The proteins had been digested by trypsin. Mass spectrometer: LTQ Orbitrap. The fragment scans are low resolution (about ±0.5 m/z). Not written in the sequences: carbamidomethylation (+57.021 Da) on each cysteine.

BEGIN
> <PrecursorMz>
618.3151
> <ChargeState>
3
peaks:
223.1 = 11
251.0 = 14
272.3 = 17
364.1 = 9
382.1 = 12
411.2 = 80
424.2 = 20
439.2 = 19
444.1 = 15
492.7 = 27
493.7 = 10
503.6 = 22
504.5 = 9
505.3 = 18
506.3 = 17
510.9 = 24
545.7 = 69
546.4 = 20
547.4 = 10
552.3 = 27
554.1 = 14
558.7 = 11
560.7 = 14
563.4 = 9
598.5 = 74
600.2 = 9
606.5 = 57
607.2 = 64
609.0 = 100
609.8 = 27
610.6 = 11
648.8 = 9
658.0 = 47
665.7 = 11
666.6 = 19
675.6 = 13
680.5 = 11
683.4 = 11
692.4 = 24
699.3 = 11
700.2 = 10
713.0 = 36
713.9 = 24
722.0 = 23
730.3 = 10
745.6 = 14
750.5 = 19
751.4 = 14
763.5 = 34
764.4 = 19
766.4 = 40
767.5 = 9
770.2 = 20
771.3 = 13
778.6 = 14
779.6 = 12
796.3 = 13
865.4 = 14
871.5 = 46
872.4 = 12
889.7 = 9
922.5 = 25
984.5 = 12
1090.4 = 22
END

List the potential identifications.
{"QPAGPAAVAPAGVNLQS[Phospho]PK": "high"}

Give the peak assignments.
[(411.2, "y3"), (505.3, "b6-NH3"), (545.7, "y10++"), (648.8, "b15-H2O++"), (658.0, "b15++"), (666.6, "y13++"), (692.4, "b8"), (713.0, "b16-H2O++"), (722.0, "b16++"), (750.5, "y15++"), (763.5, "b9"), (764.4, "b9 isotope"), (766.4, "y6"), (865.4, "y7"), (922.5, "y8")]